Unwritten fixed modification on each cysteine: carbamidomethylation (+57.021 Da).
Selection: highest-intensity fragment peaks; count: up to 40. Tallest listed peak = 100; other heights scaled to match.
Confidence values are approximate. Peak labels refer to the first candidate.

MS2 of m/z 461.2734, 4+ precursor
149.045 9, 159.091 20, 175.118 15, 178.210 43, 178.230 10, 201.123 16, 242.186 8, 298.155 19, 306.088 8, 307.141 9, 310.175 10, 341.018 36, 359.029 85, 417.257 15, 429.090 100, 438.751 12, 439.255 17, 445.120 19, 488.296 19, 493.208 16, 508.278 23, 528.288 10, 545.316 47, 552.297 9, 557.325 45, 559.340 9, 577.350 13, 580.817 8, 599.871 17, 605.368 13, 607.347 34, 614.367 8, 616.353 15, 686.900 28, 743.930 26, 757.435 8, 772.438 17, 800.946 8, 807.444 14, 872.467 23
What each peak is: 175.118 y1 +R | 417.257 y2 +K[+114.0429] | 545.316 y3 +Q | 616.353 y4 +A | 605.368 y9 2+ | 686.900 y10 2+ +Y | 800.946 y12 2+ +DL | 242.186 b2 +LK | 557.325 b9 2+ | 528.288 y3-NH3
Top hit: LKDLYIRPNIAQK[+114.0429]R 99%
Modified residues: a diglycine remnant of ubiquitin on K13
Monoisotopic mass: 1841.0635 Da
Neutral mass: 1841.064 Da
Residues the ladder does not order: L1-K2, D3-L4, I6-N9

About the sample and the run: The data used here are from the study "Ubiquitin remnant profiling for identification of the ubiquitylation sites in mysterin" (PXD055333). organism=Homo sapiens. Experimental condition: strain: HEK293T; material: cells; genotype: mysterin RING finger mutant (H4014N) overexpression; extract: K-ε-GG ubiquitin remnant peptide enrichment. Proteins were digested with trypsin. Recorded with HCD fragmentation (instrument: Orbitrap Fusion Lumos).